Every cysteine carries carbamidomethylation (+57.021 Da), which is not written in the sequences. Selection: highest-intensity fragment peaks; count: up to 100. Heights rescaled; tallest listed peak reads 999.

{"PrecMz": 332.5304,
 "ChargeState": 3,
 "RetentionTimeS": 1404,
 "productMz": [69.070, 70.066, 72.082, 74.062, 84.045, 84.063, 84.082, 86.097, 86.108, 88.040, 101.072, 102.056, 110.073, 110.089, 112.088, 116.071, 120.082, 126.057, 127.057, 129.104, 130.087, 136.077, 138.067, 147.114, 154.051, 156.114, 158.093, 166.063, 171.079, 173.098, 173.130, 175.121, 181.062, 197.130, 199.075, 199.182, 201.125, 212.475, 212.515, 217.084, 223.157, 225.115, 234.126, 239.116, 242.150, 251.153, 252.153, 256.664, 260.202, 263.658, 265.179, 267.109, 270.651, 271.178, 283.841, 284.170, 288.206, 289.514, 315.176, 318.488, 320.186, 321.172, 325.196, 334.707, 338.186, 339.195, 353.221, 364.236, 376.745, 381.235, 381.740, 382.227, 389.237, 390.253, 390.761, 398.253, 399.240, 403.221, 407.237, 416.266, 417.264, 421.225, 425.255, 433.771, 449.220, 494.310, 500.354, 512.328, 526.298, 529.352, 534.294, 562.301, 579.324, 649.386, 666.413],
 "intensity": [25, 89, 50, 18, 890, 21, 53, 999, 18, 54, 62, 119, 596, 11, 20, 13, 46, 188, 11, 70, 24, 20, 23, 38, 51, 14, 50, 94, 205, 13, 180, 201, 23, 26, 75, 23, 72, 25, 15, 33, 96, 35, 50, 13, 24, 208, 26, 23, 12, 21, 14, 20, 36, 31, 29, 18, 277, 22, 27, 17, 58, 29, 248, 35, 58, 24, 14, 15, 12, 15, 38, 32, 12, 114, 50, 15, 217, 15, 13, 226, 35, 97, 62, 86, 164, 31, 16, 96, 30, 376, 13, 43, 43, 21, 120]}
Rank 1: ESIHLQLR
Conf.: confident, 99%
PTMs: none; Molecular formula: C43H74N14O13; Precursor mass error: +13.4 ppm; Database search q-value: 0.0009; From protein: Eukaryotic translation initiation factor 3 subunit L (EIF3L, Q9Y262); Location: 384-391; Species: Homo sapiens; Cleavage: one end was not made by the enzyme
Peak identities: Imm-L/I 86.097, Imm-E-H2O 84.045, Imm-H 110.073, y4 529.352, y2 288.206, y5-NH3^2+ 325.196, y3 416.266, y3-NH3 399.240, internal IH 251.153, y1 175.121, internal SI-CO 173.130, b4-H2O 449.220, y5 666.413, a1 102.056, y6^2+ 390.253, internal IH-CO 223.157, y4-NH3 512.328, y7^2+ 433.771, b2-H2O 199.075, internal SI 201.125, Imm-Q 101.072, y7-NH3^2+ 425.255, internal SIH 338.186, y1-NH3 158.093, b5-H2O 562.301, y6-NH3^2+ 381.740, b4-H2O^2+ 225.115, b2 217.084, y2-NH3 271.178, y4-NH3^2+ 256.664, y7^3+ 289.514, y5-NH3 649.386, Imm-R-NH3 112.088, internal IHL 364.236, y3-H2O 398.253, y4^2+ 265.179

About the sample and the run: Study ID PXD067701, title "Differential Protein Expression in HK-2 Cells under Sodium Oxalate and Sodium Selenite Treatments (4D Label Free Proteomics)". The sample derives from Homo sapiens. Sample details: strain: HK-2; material: cells. Protein cleavage by trypsin. The peptide ions were fragmented by HCD; the mass spectrometer was Q Exactive.